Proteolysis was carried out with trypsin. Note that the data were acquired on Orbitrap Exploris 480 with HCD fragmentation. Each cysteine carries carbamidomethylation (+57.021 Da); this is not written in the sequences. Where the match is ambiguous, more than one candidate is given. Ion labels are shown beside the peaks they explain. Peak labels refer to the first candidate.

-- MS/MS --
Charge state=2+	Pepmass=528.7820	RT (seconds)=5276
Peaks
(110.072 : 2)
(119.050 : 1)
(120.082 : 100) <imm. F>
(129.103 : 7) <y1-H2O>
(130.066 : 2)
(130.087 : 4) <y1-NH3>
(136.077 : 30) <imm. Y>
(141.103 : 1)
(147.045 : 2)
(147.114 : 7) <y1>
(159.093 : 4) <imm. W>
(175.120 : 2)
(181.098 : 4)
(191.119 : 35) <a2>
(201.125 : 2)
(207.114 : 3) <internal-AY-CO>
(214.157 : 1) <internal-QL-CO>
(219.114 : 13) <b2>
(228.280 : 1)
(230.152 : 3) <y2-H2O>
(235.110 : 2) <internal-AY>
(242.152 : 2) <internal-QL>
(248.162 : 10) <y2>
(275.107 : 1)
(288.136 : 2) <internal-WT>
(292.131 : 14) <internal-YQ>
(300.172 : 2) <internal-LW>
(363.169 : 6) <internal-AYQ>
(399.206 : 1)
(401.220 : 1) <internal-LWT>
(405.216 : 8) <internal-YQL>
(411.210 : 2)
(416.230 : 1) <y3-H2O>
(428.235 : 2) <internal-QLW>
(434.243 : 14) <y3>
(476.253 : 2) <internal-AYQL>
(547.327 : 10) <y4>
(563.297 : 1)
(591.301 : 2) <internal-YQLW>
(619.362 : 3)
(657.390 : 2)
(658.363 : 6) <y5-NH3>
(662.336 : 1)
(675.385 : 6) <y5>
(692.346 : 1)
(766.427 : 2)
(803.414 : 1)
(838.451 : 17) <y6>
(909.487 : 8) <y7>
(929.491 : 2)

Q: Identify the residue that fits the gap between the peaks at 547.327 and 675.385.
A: Gap: 128.058 | Match: glutamine (Q) | Residue mass: 128.059

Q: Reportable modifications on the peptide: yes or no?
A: No modification to report.

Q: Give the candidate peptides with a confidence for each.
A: FAYQLWTK
Est. probability: 0.99